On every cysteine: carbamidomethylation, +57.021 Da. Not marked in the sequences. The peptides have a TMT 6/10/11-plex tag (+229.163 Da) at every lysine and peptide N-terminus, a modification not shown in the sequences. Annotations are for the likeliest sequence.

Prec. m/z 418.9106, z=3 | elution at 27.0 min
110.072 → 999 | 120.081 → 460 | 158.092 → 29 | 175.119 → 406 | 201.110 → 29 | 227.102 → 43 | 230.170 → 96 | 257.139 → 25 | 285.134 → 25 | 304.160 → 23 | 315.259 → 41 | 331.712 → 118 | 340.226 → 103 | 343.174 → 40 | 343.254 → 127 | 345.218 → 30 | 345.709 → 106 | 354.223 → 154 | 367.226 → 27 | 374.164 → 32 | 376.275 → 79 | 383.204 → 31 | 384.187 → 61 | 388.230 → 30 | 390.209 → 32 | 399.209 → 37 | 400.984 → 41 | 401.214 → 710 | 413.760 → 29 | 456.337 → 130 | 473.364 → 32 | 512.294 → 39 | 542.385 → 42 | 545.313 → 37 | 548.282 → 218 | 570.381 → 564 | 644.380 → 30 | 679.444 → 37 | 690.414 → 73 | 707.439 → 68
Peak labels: imm. H = 110.072 | imm. F = 120.081 | y1-NH3 = 158.092 | y1 = 175.119 | y3 2+ = 201.110 | internal PE = 227.102 | cleaved tag = 230.170 | internal HF-CO = 257.139 | internal HF = 285.134 | y2 = 304.160 | a1 = 315.259 | y5 2+ = 343.174 | b1 = 343.254 | b4-H2O 2+ = 345.218 | b4-NH3 2+ = 345.709 | b4 2+ = 354.223 | y3-H2O = 383.204 | y3-NH3 = 384.187 | y3 = 401.214 | b2 = 456.337 | a3 = 542.385 | y4 = 548.282 | b3 = 570.381 | a4 = 679.444 | b4-NH3 = 690.414 | b4 = 707.439
Possible peptides: {"ILNHFPER": "confident, 99%"}
Mods: only the fixed ones
Elemental formula: C55[13C]4H92N15[15N]O14
Monoisotopic mass: 1253.7083 Da
Share of listed intensity explained: 87%
Bonds covered: 7 of 7
Precursor neutral mass: 1253.710 Da
Peptide ends: one end was not made by the enzyme

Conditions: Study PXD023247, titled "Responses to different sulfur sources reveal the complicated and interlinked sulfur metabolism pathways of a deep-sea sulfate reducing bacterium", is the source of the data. Organism of origin: Oceanidesulfovibrio marinus. Recorded for this sample: run type: fraction series; strain: CS1; material: cells. Digestion of the proteins employed trypsin. The spectra come from Q Exactive Plus, and fragmentation was by HCD.